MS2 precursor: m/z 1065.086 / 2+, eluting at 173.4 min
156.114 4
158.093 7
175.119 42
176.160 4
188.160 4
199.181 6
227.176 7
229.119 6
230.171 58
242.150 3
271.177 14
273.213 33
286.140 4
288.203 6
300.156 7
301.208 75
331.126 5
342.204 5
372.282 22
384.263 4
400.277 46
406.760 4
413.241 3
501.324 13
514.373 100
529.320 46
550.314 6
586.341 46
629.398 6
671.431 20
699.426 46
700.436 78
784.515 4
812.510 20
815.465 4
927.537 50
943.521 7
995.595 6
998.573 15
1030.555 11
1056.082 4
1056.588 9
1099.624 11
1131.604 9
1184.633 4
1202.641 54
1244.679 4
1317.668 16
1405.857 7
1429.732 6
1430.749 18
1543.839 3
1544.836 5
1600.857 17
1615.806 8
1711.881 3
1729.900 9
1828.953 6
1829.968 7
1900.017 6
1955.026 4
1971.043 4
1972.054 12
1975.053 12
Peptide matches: {"[TMT6plex]-AVEGLLDATSGADADLLLR": "almost certain, 99%"}
Modified residues: a TMT 6/10/11-plex tag on the N-terminus | Chemical formula: C89[13C]4H158N23[15N]O32 | Theoretical neutral mass: 2128.1579 Da | Share of listed intensity explained: 91% | Protein match: CCR4-NOT transcription complex subunit 1 (CNOT1, A5YKK6) | Location: 1665-1683 | Precursor neutral mass: 2128.157 Da | Order not shown by the fragments: G11-A12
Assigned peaks:
y4	514.373
y6	700.436
b1	301.208
intact tag	230.171
y12	1202.641
b7	927.537
b3	529.320
b4	586.341
b2	400.277
b5	699.426
y1	175.119
a1	273.213
a2	372.282
a5	671.431
b6	812.510
y14	1430.749
y16	1600.857
y13	1317.668
b8	998.573
y2-17	271.177
a3	501.324
y10	1030.555
b9	1099.624
prec-18^2+i	1056.588
y11	1131.604
y17	1729.900
b15	1615.806
y1-17	158.093
int. EGL	300.156
y9	943.521
int. LL	227.176
y5	629.398
y2	288.203
int. VE	229.119
b13	1429.732
int. LL-28	199.181
int. LLD	342.204
int. SGAD	331.126
y15+i	1544.836
prec-18^2	1056.082
y12-18	1184.633
a6	784.515
y3-17	384.263
int. VEG	286.140
y7	815.465
y17-18	1711.881
int. EGLL	413.241
y15	1543.839

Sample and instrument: Sample organism: Homo sapiens. Recorded for this sample: material: lung tissue; clinical group: never-smoker lung adenocarcinoma without EGFR or ALK alteration; extract: tryptic peptides, high-pH reversed-phase fraction, global proteome; fraction: 9. Digestion: trypsin. MS instrument: Q Exactive | fragmentation: HCD.